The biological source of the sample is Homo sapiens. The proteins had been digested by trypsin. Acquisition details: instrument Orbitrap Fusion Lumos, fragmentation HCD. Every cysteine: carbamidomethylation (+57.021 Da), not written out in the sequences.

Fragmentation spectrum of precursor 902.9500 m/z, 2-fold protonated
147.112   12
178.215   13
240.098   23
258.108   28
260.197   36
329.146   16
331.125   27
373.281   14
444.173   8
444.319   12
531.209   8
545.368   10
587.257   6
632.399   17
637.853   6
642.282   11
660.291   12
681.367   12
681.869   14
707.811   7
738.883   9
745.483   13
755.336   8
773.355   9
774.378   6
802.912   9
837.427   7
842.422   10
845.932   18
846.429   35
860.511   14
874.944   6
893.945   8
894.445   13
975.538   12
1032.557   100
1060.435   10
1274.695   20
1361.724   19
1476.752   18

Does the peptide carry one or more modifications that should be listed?
Yes; acetylation on the N-terminus and a diglycine remnant of ubiquitin on K7.

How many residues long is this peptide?
Its length is 17 residues.

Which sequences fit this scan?
1) [Acetyl]-ASGADSK[GG]GDDLSTAILK	secure, 99%

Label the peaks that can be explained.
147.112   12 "y_1"
178.215   13 "?"
240.098   23 "b_3-18"
258.108   28 "b_3"
260.197   36 "y_2"
329.146   16 "b_4"
331.125   27 "internal SGAD"
373.281   14 "y_3"
444.173   8 "b_5"
444.319   12 "y_4"
531.209   8 "b_6"
545.368   10 "y_5"
587.257   6 "b_11(2+)"
632.399   17 "y_6"
637.853   6 "y_11(2+)"
642.282   11 "?"
660.291   12 "?"
681.367   12 "y_12(2+)"
681.869   14 "y_12(2+)+i"
707.811   7 "b_14-18(2+)"
738.883   9 "y_13(2+)"
745.483   13 "y_7"
755.336   8 "b_7-18"
773.355   9 "?"
774.378   6 "?"
802.912   9 "y_15(2+)"
837.427   7 "y_16-18(2+)"
842.422   10 "?"
845.932   18 "?"
846.429   35 "y_16(2+)"
860.511   14 "y_8"
874.944   6 "?"
893.945   8 "p-18(2+)"
894.445   13 "p-17(2+)"
975.538   12 "y_9"
1032.557   100 "y_10"
1060.435   10 "?"
1274.695   20 "y_11"
1361.724   19 "y_12"
1476.752   18 "y_13"